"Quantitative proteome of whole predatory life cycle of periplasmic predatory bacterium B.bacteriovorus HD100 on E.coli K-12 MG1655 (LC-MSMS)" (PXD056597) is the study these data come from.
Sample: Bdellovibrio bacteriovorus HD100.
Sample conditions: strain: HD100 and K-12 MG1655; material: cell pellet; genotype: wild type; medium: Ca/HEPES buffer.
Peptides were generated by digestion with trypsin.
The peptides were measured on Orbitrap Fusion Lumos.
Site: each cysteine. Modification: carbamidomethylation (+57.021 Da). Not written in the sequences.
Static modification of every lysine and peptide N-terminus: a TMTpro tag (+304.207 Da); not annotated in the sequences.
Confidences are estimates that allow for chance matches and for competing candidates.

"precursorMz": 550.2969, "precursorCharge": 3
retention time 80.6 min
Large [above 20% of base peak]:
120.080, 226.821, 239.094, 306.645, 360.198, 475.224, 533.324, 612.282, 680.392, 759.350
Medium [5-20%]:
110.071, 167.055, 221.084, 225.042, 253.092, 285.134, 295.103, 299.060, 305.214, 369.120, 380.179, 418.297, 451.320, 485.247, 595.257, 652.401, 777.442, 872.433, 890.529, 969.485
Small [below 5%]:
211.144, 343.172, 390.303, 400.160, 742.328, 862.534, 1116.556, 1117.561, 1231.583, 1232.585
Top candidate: LDFPLFHDQGR, confident, 99%
PTMs: only the fixed ones | Calculated mass: 1647.8694 Da | Precursor error: -0.3 ppm | Bonds covered: 8 of 10 | Protein: Cytochrome c biogenesis (Thioredoxin) related protein (resA, Q6ML15) | Position in protein: 105-115 | Species: Bdellovibrio bacteriovorus | Neutral mass: 1647.869 Da
Fragment matches:
| m/z | ion |
|---|---|
| 360.198 | y3 |
| 475.224 | y4 |
| 612.282 | y5 |
| 306.645 | y5 2+ |
| 759.350 | y6 |
| 380.179 | y6 2+ |
| 872.433 | y7 |
| 969.485 | y8 |
| 485.247 | y8 2+ |
| 1116.556 | y9 |
| 1231.583 | y10 |
| 418.297 | b1 |
| 533.324 | b2 |
| 680.392 | b3 |
| 777.442 | b4 |
| 890.529 | b5 |
| 343.172 | y3-NH3 |
| 595.257 | y5-NH3 |
| 742.328 | y6-NH3 |
| 390.303 | a1 |
| 652.401 | a3 |
| 862.534 | a5 |
| 211.144 | int. PL |
| 253.092 | int. HD |
| 285.134 | int. FH |
| 400.160 | int. FHD |
| 110.071 | immonium H |
| 120.080 | immonium F |
| 305.214 | whole tag |
| 1117.561 | y9 M+1 |
| 1232.585 | y10 M+1 |